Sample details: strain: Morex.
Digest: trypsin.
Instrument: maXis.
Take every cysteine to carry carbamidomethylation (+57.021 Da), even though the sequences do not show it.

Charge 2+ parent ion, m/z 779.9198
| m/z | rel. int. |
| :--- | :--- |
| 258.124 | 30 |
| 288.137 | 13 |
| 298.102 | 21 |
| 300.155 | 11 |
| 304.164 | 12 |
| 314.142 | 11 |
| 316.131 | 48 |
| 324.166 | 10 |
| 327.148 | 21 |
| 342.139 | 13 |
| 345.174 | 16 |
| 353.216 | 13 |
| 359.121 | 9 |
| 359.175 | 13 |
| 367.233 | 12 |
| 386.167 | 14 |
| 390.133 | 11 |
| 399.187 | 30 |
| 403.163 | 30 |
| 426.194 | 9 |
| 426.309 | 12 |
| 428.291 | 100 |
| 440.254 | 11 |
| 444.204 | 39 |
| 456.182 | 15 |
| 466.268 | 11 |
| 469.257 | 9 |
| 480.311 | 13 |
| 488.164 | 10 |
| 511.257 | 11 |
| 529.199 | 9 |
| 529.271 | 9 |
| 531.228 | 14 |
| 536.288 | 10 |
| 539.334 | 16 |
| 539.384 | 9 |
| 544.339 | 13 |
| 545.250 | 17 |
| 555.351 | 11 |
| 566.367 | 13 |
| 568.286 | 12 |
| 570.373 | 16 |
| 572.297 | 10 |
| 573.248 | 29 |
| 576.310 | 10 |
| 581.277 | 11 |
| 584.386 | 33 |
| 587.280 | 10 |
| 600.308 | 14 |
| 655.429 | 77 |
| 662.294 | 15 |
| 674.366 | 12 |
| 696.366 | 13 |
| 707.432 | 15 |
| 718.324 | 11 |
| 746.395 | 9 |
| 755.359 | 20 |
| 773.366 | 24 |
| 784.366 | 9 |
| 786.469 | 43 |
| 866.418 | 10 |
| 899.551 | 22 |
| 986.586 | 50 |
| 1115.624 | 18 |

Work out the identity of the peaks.
428.291: y4 | 584.386: y5 | 655.429: y6 | 786.469: y7 | 899.551: y8 | 986.586: y9 | 1115.624: y10 | 258.124: b2 | 444.204: b3 | 573.248: b4 | 773.366: b6 | 426.194: b3-H2O | 755.359: b6-H2O | 545.250: a4 | 288.137: WE-CO internal | 316.131: WE internal | 403.163: WES internal

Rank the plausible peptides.
AWWESLMARPAIK
Estimated probability: 99%
Other contenders: none

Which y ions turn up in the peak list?
y4, y5, y6, y7, y8, y9 and y10.

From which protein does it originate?
glutathione transferase (GST6, Q8VWW3), residues 196 to 208.

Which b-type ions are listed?
b2, b3, b4 and b6.

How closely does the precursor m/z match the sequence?
The error is +8.0 ppm relative to the theoretical m/z of 779.9136.